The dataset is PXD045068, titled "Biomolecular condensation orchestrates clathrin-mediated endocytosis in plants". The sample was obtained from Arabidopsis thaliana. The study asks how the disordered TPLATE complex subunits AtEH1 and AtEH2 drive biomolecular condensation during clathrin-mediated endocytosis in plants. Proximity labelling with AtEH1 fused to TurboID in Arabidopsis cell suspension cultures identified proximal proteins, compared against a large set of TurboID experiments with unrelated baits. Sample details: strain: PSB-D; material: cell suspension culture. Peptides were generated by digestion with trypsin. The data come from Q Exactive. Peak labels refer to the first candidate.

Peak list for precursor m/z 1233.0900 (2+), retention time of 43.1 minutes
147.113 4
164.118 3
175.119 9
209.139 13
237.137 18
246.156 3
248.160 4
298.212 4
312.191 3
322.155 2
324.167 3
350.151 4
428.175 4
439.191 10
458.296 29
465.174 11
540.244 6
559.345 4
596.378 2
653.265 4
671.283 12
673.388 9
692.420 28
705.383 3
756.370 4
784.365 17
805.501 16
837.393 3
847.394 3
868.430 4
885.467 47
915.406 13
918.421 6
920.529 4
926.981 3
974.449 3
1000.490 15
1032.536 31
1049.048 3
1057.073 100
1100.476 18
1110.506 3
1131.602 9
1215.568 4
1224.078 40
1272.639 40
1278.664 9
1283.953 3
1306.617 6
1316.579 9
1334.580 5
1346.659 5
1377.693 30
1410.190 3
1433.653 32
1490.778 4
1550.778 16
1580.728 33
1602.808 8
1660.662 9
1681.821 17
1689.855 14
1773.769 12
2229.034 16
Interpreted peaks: y1 +K (147.113); y2 +T (248.160); y4 +PL (458.296); y5 +T (559.345); y6 +N (673.388); y8 +PD (885.467); y9 +F (1032.536); y10 +V (1131.602); y11 +F (1278.664); y14 +NAS (1550.778); y15 +M (1681.821); b2 +HV (237.137); b3 +S (324.167); b4 +D (439.191); b5 +T (540.244); b6 +M (671.283); b7 +L (784.365); b8 +M (915.406); b10 +NA (1100.476); b12 +SF (1334.580); b13 +V (1433.653); b14 +F (1580.728); b6-H2O (653.265); b12-H2O (1316.579); a2 (209.139); a7 (756.370); precursor-H2O^2+ (1224.078); int TPL (312.191); int PDNT (428.175)
Putative peptide: HVSDTMLMNASFVFPDNTPLTK
Match confidence: near certain
Modified residues: none | Monoisotopic mass: 2464.1767 Da | Precursor error: -4.5 ppm | Share of listed intensity explained: 52% | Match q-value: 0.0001 | Observed mass: 2464.165 Da | Residues whose order the peaks leave open: H1-V2, N9-A10, P15-D16, P19-L20